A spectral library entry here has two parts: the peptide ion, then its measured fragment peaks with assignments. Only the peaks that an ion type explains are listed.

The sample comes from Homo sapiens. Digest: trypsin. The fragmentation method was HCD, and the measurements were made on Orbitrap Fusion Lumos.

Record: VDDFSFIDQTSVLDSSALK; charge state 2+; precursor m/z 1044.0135
187.107 : 41 "a2+"
207.112 : 43 "int. FS-CO"
215.102 : 98 "b2+"
235.107 : 200 "int. FS"
244.092 : 36 "int. DQ"
260.197 : 56 "y2+"
263.103 : 43 "int. DF"
330.130 : 452 "b3+"
331.234 : 52 "y3+"
332.124 : 108 "int. DFS-H2O"
348.192 : 44 "int. SFI"
350.134 : 85 "int. DFS"
364.166 : 61 "int. FSF-H2O"
378.130 : 77 "int. DDF"
382.178 : 33 "int. FSF"
418.267 : 87 "y4+"
449.204 : 128 "a4+"
463.220 : 41 "int. SFID"
465.163 : 75 "int. DDFS"
477.198 : 69 "b4+"
505.299 : 296 "y5+"
536.238 : 34 "a5+"
546.221 : 208 "b5-H2O+"
564.231 : 64 "b5+"
620.326 : 218 "y6+"
693.291 : 77 "b6-H2O+"
711.299 : 117 "b6+"
733.409 : 334 "y7+"
806.369 : 32 "b7-H2O+"
824.388 : 34 "b7+"
832.477 : 92 "y8+"
919.511 : 338 "y9+"
1020.557 : 352 "y10+"
1131.590 : 186 "y11-NH3+"
1148.614 : 219 "y11+"
1245.631 : 74 "y12-H2O+"
1246.625 : 88 "y12-NH3+"
1263.641 : 999 "y12+"
1358.713 : 44 "y13-H2O+"
1359.707 : 54 "y13-NH3+"
1376.724 : 522 "y13+"
1506.781 : 40 "y14-NH3+"
1523.792 : 263 "y14+"
1524.791 : 286 "y14+ 13C"
1593.799 : 39 "y15-NH3+"
1610.821 : 213 "y15+"
1611.829 : 301 "y15+ 13C"
Estimated confidence: 0.99

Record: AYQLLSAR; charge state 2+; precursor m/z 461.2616
101.071 : 262 "imm(Q)"
136.076 : 715 "imm(Y)"
158.093 : 57 "y1-NH3+"
173.129 : 61 "int. LS-CO"
175.119 : 231 "y1+"
183.113 : 50 "int. LS-H2O"
201.124 : 96 "int. LS"
207.113 : 949 "a2+"
214.156 : 58 "int. QL-CO"
223.640 : 45 "y4++"
229.129 : 35 "y2-NH3+"
235.108 : 211 "b2+"
242.151 : 64 "int. QL"
246.157 : 73 "y2+"
292.130 : 134 "int. YQ"
316.163 : 68 "y3-NH3+"
333.189 : 433 "y3+"
335.207 : 384 "y6-H2O++"
355.236 : 27 "int. QLL"
363.168 : 198 "b3+"
428.264 : 26 "y4-H2O+"
429.249 : 38 "y4-NH3+"
446.274 : 636 "y4+"
559.359 : 935 "y5+"
669.407 : 78 "y6-H2O+"
687.418 : 999 "y6+"
850.478 : 36 "y7+"
Estimated confidence: 0.99